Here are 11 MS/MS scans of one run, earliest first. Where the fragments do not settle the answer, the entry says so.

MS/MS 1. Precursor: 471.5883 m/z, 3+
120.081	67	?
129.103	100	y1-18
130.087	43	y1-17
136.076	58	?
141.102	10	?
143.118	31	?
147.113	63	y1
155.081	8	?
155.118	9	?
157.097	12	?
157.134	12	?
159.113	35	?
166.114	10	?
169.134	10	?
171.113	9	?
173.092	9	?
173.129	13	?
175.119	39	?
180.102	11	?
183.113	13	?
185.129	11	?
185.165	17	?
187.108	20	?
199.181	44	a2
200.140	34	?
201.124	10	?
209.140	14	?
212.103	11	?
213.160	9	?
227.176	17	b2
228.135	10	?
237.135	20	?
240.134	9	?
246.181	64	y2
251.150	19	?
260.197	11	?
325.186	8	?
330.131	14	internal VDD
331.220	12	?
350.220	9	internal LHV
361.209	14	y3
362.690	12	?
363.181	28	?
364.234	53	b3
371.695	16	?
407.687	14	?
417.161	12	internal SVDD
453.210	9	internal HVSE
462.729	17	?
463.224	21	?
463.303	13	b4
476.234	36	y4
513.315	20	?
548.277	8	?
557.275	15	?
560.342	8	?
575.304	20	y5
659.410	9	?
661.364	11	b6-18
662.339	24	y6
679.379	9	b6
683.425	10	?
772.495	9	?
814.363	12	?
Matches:
- LLHVSEASVDDVK as its M+1 isotope [99%]

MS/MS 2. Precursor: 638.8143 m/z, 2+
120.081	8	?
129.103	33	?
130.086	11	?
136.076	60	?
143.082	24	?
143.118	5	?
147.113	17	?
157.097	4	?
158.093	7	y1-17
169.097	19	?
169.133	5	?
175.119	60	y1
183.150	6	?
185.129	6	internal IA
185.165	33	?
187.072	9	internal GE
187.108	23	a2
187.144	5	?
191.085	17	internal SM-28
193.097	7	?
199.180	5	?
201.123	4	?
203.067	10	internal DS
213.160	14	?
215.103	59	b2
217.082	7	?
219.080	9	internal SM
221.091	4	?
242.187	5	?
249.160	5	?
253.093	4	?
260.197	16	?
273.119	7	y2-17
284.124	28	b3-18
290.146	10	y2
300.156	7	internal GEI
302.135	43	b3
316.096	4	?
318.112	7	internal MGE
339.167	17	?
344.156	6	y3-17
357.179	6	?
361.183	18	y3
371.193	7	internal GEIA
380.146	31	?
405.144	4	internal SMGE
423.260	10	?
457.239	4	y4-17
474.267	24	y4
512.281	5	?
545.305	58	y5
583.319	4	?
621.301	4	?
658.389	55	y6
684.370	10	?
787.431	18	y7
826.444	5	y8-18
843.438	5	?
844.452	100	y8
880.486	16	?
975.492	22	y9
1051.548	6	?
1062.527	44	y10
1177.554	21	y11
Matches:
- VDSMGEIALADR [75%]
- none of these [25%]

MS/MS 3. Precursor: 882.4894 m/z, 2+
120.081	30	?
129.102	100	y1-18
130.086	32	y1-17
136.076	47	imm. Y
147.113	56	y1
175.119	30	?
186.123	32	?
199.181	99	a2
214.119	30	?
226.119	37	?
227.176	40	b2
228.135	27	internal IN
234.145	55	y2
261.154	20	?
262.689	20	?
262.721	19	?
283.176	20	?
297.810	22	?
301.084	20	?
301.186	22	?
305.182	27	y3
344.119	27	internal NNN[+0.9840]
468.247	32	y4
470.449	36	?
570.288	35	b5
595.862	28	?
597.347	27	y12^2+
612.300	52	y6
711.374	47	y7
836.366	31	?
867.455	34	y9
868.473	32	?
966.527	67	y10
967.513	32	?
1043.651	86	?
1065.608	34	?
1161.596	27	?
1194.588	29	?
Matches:
- LINNN[+0.9840]KVVGVVGSYASK as its M+1 isotope [55%]
- LINN[+0.9840]NKVVGVVGSYASK as its M+1 isotope [20%]
- LIN[+0.9840]NNKVVGVVGSYASK as its M+1 isotope [20%]

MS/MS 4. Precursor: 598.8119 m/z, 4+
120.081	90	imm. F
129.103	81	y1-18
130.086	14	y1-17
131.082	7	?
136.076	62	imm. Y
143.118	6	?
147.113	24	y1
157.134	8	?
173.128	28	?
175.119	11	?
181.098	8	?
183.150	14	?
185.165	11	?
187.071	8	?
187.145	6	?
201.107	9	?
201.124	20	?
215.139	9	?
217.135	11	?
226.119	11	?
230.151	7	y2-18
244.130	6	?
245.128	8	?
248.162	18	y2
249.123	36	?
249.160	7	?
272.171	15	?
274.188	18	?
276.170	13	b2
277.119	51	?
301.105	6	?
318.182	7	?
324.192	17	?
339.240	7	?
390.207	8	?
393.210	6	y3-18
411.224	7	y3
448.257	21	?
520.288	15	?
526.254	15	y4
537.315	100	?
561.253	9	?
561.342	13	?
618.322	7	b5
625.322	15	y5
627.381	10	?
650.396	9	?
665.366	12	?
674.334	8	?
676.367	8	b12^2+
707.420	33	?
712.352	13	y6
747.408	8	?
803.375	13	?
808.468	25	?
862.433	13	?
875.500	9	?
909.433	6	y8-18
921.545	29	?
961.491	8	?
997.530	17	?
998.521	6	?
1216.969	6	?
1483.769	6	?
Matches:
- FKINDKNLSAYGLNTSVDYTK as its M+1 isotope [90%]

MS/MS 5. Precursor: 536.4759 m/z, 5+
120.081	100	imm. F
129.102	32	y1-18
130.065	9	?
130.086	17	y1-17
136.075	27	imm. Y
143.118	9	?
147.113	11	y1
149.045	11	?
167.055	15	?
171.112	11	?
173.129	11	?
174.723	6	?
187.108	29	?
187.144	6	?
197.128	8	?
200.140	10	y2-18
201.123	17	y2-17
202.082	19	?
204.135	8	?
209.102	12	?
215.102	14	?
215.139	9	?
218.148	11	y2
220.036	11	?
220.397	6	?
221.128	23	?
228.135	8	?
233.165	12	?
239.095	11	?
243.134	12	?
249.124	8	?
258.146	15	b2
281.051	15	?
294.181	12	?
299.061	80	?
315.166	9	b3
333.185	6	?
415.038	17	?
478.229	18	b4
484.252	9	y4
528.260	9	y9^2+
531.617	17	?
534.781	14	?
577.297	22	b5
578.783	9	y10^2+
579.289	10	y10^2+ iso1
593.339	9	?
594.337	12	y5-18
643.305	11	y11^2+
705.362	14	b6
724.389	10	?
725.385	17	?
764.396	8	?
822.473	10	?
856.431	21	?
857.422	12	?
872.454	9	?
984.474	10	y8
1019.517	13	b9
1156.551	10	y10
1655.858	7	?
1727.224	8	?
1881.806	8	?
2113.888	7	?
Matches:
- KEGYVQISNIFLETAENEKEHAK as its M+1 isotope [99%]

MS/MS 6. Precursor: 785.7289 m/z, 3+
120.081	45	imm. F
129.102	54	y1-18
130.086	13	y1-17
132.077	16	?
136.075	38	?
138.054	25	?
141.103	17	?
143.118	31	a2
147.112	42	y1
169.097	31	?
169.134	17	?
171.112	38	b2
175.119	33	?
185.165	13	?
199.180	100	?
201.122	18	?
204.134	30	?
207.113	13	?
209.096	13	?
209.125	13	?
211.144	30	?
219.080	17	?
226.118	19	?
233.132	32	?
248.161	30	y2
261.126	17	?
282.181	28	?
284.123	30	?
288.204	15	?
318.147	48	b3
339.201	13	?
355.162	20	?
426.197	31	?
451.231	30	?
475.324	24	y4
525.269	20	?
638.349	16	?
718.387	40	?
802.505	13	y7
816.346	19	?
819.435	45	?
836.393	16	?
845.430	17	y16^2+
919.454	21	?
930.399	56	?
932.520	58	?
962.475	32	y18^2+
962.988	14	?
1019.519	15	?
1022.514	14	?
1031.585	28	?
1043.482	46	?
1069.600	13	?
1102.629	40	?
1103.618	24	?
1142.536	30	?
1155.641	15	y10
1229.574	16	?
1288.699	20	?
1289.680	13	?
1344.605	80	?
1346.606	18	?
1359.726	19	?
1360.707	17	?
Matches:
- VAM[+15.9949]LSFSTMGSASHELVDKVTK as its M+1 isotope [90%]

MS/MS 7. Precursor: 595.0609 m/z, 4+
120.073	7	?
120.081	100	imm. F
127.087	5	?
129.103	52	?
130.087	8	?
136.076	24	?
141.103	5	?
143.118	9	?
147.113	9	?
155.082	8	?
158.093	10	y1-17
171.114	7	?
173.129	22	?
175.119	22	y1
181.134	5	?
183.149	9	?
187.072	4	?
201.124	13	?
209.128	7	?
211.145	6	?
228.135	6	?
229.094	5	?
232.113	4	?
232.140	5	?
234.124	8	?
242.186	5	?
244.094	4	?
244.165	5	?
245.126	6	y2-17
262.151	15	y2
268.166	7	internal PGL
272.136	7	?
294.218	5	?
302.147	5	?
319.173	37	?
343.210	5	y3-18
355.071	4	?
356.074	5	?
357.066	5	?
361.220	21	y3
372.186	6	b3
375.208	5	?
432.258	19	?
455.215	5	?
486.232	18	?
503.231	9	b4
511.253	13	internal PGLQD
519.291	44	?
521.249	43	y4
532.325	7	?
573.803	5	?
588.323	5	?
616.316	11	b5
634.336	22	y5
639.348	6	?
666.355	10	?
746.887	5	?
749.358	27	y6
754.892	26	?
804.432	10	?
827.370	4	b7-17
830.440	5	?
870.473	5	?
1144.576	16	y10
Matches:
- KNEMLNNFLKPGLQDLC[+57.0215]VSR as its M+1 isotope [98%]

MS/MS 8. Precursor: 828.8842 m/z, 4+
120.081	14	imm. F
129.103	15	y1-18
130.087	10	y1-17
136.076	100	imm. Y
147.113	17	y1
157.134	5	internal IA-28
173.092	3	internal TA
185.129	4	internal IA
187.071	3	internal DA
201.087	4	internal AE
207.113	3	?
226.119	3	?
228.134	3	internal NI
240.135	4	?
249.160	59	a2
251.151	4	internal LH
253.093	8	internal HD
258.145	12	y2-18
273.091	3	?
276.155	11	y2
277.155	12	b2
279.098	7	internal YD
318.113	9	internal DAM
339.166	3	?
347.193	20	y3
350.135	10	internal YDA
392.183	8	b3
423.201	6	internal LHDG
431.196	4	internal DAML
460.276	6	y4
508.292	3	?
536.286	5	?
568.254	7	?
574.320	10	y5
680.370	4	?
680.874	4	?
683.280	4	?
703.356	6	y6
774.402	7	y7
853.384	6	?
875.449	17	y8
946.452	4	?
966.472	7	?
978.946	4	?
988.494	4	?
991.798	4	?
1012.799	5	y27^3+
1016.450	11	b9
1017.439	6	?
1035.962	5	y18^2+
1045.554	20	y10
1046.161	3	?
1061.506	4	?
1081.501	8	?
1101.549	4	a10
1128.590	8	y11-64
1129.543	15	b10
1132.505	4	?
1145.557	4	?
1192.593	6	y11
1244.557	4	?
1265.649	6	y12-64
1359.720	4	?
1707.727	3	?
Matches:
- IYDAMLHDGLIDSFNN[+0.9840]YHM[+15.9949]GITAENIAEK [45%]
- IYDAMLHDGLIDSFN[+0.9840]NYHM[+15.9949]GITAENIAEK [45%]
Positional isomers that this scan does not fully resolve.

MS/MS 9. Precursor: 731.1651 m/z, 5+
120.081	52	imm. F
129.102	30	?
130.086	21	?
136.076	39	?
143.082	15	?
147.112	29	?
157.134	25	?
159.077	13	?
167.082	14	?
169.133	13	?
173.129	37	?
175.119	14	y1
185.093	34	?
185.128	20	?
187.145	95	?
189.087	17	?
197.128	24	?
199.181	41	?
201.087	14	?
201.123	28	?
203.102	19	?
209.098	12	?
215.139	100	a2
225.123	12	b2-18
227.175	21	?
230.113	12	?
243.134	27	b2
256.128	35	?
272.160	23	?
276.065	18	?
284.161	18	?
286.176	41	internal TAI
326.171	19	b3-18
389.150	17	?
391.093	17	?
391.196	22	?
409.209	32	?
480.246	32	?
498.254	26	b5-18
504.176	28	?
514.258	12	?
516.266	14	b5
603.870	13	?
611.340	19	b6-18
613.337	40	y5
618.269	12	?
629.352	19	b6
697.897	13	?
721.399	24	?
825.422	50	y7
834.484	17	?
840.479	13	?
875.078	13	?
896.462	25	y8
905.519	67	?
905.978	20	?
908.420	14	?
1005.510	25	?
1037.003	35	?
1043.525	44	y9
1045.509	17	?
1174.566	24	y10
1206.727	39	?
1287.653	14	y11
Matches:
- ELTTAIISTVTEEGFPHAMPVHLMFAPDHSTIR as its M+3 isotope [90%]

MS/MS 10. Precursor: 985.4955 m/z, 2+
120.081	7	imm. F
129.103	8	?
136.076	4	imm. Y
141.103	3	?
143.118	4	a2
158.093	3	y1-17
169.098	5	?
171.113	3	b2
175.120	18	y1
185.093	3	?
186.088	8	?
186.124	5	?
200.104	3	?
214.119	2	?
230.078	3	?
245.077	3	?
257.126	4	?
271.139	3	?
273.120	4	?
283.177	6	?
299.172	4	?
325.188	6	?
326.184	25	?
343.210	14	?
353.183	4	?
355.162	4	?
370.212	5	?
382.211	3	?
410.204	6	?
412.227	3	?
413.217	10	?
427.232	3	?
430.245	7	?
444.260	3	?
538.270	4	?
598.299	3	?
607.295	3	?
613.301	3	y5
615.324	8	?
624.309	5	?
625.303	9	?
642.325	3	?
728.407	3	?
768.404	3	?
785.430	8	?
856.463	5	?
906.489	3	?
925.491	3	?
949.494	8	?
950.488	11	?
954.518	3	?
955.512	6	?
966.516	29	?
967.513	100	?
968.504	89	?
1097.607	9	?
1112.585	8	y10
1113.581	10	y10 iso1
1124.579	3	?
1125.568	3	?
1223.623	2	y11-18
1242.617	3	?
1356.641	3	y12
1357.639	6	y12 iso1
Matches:
- GLLDNVDEPLFAAYSTSR as its M+2 isotope [35%]
- none of these [65%]

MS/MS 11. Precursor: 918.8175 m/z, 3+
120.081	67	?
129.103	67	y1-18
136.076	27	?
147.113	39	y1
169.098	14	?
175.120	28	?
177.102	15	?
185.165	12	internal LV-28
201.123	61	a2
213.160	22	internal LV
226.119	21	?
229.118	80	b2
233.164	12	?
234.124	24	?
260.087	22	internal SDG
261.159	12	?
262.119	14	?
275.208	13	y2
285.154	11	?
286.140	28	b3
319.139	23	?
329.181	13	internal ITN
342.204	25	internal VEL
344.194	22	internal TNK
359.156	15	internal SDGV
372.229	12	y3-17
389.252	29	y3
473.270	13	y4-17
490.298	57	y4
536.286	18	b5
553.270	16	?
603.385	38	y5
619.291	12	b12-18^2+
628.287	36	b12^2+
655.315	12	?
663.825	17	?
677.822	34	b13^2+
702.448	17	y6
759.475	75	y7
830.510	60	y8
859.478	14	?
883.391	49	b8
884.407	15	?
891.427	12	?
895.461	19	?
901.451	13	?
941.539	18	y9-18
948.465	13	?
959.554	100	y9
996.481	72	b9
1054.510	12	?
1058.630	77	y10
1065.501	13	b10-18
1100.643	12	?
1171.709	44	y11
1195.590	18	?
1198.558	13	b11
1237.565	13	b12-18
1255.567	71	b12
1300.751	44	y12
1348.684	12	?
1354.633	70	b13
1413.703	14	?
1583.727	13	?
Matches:
- DLGIHSEMISDGVVELVEAGVITNKK as its M+1 isotope [99%]

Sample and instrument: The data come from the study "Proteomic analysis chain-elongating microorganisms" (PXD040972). Experimental condition: organism: Clostridium kluyveri-dominated enrichment culture; material: cell pellet; medium: mineral medium. The peptides result from digestion with trypsin. Instrument = Q Exactive; fragmentation = HCD.